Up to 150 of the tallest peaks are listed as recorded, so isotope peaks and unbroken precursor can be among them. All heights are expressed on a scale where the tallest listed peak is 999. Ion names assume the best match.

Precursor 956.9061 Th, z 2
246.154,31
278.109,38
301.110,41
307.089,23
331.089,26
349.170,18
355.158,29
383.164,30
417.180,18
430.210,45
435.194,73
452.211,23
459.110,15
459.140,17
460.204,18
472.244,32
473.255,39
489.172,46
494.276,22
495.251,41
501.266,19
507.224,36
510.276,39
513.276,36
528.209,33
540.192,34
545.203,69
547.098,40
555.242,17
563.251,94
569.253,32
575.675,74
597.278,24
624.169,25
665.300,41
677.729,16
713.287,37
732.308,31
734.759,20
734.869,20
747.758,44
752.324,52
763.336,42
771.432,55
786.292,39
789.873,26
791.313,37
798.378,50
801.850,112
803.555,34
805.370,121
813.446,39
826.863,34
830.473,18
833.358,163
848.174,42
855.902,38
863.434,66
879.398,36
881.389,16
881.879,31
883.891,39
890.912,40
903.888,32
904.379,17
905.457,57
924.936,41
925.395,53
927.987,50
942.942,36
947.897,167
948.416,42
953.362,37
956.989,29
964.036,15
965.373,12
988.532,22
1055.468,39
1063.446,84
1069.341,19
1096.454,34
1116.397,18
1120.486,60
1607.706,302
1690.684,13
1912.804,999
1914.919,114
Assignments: 246.154: y2 +AR; 569.253: y4 +YC[Carbamidomethyl]; 732.308: y5 +Y; 833.358: y6 +T; 1120.486: y9 +DTA; 435.194: b4; 563.251: b5 +Q; 417.180: b4-H2O; 1063.446: b10-NH3; 947.897: prec-H2O++; 1912.804: prec
Potential peptides:
#1 M[Oxidation]SSLQTEDTATYYC[Carbamidomethyl]AR (fairly confident, 90%)
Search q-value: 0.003 | Precursor neutral mass: 1911.798 Da | Stretches of unproven order: M1-L4, T6-E7, D8-A10, Y13-C14, A15-R16

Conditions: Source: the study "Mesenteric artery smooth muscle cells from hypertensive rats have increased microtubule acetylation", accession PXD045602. Sample organism: Rattus norvegicus. Experimental condition: material: mesenteric artery; extract: anti-acetylated tubulin immunoprecipitation, trypsin and Glu-C digest. Digestion enzyme: trypsin. What were the spectra measured on? timsTOF Pro. Fragments with a clear isotope pattern were recalculated as singly charged ions.